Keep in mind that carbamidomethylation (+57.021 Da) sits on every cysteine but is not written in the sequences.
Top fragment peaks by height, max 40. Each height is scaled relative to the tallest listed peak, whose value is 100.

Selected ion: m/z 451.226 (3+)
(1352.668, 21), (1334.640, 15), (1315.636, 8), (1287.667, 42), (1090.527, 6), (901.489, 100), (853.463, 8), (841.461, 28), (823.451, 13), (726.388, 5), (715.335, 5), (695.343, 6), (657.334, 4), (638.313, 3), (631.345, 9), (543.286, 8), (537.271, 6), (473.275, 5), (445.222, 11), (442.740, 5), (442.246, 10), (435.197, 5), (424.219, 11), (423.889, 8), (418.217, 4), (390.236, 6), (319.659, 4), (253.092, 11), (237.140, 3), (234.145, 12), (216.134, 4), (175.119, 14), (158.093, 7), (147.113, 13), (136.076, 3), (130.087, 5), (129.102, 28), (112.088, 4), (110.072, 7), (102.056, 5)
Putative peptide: RKEENGTM(ox)GVSK (prob. 99%)
PTMs: oxidation on M8
Calculated mass: 1350.6562 Da
Matched intensity: 28%
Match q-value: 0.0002
Assignments: 147.11 (y1); 234.15 (y2); 390.24 (y4); 537.27 (y5); 638.31 (y6); 319.66 (y6++); 695.34 (y7); 543.29 (b4); 657.33 (b5); 129.10 (y1-H2O); 130.09 (y1-NH3); 216.13 (y2-H2O); 473.28 (y5-CH4SO); 631.35 (y7-CH4SO); 445.22 (precursor-H2O+++); 102.06 (immonium E); 112.09 (immonium R-NH3)

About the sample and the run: Tagged SARS-CoV-2 proteins expressed in human cells, affinity purified with interacting host proteins, digested and analysed by LC-MS/MS on a Q Exactive Plus; results processed with MaxQuant. The protease used was trypsin. Instrument | Q Exactive Plus.